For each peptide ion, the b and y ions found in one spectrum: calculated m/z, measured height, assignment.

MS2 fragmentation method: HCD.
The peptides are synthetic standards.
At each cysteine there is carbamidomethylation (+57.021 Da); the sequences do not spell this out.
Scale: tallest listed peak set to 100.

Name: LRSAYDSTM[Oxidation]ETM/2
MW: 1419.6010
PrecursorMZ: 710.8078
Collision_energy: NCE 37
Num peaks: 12
150.058 46 y1+
251.106 33 y2+
270.192 9 b2+
353.680 11 b6++
357.224 6 b3+
428.262 13 b4+
591.325 20 b5+
706.352 100 b6+
793.384 25 b7+
894.432 38 b8+
1041.467 14 b9+
1170.510 9 b10+

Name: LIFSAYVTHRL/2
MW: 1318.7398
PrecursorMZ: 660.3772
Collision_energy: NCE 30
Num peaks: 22
132.102 3 y1+
227.175 81 b2+
288.203 10 y2+
313.193 2 y5++
374.244 11 b3+
394.724 2 y6++
425.262 16 y3+
430.243 9 y7++
461.276 4 b4+
473.759 15 y8++
526.310 41 y4+
532.313 4 b5+
547.293 70 y9++
594.830 8 b10++
603.835 17 y10++
625.378 39 y5+
695.376 3 b6+
788.441 62 y6+
859.478 37 y7+
946.510 70 y8+
1093.579 100 y9+
1206.663 3 y10+

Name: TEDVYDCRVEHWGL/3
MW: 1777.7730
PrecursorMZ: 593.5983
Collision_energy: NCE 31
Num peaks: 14
132.102 21 y1+
189.123 5 y2+
231.098 48 b2+
346.124 36 b3+
375.203 20 y3+
445.193 5 b4+
512.262 13 y4+
528.756 35 y8++
586.269 9 y9++
641.304 5 y5+
667.801 50 y10++
717.335 26 y11++
774.849 100 y12++
839.370 15 y13++

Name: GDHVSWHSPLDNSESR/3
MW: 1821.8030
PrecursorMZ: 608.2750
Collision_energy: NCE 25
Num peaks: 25
175.119 11 y1+
262.151 19 y2+
310.115 37 b3+
409.183 20 b4+
410.180 46 b7++
453.696 100 b8++
459.220 88 y8++
478.226 5 y4+
496.215 5 b5+
502.223 4 b9++
502.736 32 y9++
558.765 14 b10++
571.265 14 y10++
592.269 24 y5+
616.278 25 b11++
682.294 9 b6+
707.295 22 y6+
707.821 43 y12++
757.355 28 y13++
819.353 16 b7+
820.380 17 y7+
825.885 9 y14++
906.385 19 b8+
917.432 84 y8+
1004.464 23 y9+

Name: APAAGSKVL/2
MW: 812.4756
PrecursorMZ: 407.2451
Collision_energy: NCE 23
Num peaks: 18
132.102 10 y1+
169.097 23 b2+
231.170 3 y2+
240.134 13 b3+
311.171 8 b4+
323.200 1 y7++
341.698 5 b8++
359.265 1 y3+
368.193 1 b5+
371.727 100 y8++
446.297 2 y4+
455.225 1 b6+
503.319 15 y5+
574.356 19 y6+
583.320 7 b7+
645.393 39 y7+
682.388 8 b8+
742.446 4 y8+